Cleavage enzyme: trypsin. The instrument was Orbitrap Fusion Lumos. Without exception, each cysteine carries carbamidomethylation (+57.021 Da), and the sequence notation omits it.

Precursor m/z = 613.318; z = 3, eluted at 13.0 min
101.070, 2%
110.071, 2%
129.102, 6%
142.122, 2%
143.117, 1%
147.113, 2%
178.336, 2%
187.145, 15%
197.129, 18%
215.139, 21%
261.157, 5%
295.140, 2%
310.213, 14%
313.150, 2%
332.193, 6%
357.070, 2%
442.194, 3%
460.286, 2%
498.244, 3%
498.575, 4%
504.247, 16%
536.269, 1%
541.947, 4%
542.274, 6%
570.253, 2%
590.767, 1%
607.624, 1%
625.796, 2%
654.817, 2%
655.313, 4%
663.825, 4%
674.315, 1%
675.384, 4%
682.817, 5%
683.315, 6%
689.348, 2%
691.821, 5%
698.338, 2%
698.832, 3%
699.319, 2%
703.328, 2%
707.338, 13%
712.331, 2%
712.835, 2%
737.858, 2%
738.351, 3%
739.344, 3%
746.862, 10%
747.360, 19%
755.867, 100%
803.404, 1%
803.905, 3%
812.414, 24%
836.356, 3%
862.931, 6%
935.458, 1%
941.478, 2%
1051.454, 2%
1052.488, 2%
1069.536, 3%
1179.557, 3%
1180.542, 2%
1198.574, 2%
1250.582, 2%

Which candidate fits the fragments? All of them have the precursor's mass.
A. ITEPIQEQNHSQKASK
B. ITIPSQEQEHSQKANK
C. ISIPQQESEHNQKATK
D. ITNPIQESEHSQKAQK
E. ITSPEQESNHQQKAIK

It's B: ITIPSQEQEHSQKANK. The counts of b and y ions that match are 5 for A, 16 for B, 2 for C, 6 for D and 4 for E.

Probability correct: 99%
Fragment assignments: 147.113 [y1]; 261.157 [y2]; 332.193 [y3]; 460.286 [y4]; 675.384 [y6]; 941.478 [y8]; 1069.536 [y9]; 1198.574 [y10]; 663.825 [y11^2]; 707.338 [y12^2]; 755.867 [y13^2]; 504.247 [y13^3]; 812.414 [y14^2]; 862.931 [y15^2]; 215.139 [b2]; 1250.582 [b11]; 625.796 [b11^2]; 129.102 [y1-H2O]; 654.817 [y11-H2O^2]; 655.313 [y11-NH3^2]; 698.338 [y12-H2O^2]; 698.832 [y12-NH3^2]; 746.862 [y13-H2O^2]; 747.360 [y13-NH3^2]; 803.404 [y14-H2O^2]; 803.905 [y14-NH3^2]; 197.129 [b2-H2O]; 310.213 [b3-H2O]; 187.145 [a2]; 295.140 [internal-PSQ-H2O]; 313.150 [internal-PSQ]; 442.194 [internal-PSQE]; 570.253 [internal-PSQEQ]; 101.070 [imm Q]; 110.071 [imm H]